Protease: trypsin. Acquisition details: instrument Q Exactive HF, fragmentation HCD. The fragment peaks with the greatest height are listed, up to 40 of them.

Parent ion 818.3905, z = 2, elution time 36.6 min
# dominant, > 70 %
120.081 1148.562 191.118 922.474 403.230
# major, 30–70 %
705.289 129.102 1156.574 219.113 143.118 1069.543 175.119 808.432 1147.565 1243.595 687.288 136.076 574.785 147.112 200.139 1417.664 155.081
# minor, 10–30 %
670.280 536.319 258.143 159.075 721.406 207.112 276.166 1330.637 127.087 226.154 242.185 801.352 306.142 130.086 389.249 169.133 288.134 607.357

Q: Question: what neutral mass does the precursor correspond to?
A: Using (m/z − 1.00728) × 2, the mass is 1634.766 Da.

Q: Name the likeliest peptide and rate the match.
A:
#1 AFSSSSFNSNAFLTR [confident, 99%]

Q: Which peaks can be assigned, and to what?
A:
ion	m/z
imm. F	120.081
a2	191.118
y8	922.474
y10	1156.574
b2	219.113
y9	1069.543
y1	175.119
y7	808.432
y11	1243.595
y13	1417.664
y4	536.319
y6	721.406
y2	276.166
y12	1330.637
b3	306.142
y3	389.249
b3-H2O	288.134
y5	607.357